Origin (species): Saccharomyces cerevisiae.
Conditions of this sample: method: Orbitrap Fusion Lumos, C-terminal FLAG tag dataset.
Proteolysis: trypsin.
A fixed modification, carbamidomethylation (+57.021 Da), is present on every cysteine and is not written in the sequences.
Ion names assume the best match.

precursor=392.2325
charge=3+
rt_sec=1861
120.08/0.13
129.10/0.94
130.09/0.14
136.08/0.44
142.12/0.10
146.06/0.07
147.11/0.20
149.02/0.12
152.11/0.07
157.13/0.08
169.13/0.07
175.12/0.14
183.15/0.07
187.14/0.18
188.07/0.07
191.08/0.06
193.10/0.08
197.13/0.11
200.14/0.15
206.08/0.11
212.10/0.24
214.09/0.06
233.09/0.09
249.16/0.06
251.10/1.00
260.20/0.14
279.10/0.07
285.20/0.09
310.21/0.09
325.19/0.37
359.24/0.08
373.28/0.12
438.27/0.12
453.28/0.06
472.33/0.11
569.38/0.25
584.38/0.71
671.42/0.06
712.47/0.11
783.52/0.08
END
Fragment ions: y1+ 147.11 | y2+ 260.20 | y3+ 373.28 | y3++ 187.14 | y5+ 584.38 | y6+ 712.47 | y7+ 783.52 | b2+ 279.10 | y1-H2O+ 129.10 | y1-NH3+ 130.09 | a2+ 251.10 | int. AK 200.14 | int. PN 212.10 | int. PNI 325.19 | int. PNIL 438.27 | int. KPNI 453.28 | Y immonium 136.08
Peptide: DYLAKPNILK
Probability correct: 99%
Modified residues: none | Molecular formula: C55H91N13O15 | Precursor mass error: -0.1 ppm | Share of listed intensity explained: 70% | Protein match: Large ribosomal subunit protein bL27m (MRP7, P12687) | Order not fixed by the main ion series: D1-Y2, P6-N7